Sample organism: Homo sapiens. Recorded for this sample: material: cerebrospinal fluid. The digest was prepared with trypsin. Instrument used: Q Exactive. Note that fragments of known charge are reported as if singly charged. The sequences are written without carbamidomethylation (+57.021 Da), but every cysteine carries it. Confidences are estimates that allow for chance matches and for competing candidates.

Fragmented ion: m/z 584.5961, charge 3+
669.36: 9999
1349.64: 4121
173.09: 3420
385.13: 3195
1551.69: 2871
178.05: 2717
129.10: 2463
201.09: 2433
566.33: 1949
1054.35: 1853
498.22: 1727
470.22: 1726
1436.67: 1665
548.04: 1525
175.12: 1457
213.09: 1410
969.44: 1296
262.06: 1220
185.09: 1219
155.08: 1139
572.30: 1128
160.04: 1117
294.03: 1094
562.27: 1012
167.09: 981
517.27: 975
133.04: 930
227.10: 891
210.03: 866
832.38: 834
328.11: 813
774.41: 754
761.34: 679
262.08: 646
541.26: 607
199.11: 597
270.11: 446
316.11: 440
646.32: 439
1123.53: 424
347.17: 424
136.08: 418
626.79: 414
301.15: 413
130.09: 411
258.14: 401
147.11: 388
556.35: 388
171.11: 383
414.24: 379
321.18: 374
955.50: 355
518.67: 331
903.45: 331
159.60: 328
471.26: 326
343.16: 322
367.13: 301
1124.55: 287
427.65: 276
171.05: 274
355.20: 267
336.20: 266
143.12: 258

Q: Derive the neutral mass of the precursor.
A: It comes to 1750.766 Da, via (m/z − 1.00728) × 3.

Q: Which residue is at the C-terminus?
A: The residue is arginine (R).

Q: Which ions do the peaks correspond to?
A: y1 +R (175.12), y3 +GD (347.17), y5 +GL (517.27), y6 +E (646.32), y7 +K (774.41), y8 +E (903.45), y10 +GY (1123.53), y10++ (562.27), y11++ +E (626.79), y12 +P (1349.64), y13 +S (1436.67), y14 +D (1551.69), b2 +AE (201.09), b3 +D (316.11), b4-H2O (385.13), a2 (173.09), internal GLGD (343.16), Imm-Y (136.08)

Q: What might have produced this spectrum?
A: AEDSPEGYEKEGLGDR (firm, 99%)

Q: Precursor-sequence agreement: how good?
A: Error +1.1 ppm vs. calculated m/z 584.5955.

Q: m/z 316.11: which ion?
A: The ion observed at m/z 316.11 is b3. It represents the first 3 residues (AED), charge 1+.

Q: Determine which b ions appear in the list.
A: b2 and b3.

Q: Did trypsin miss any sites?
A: 1 in total, after K10.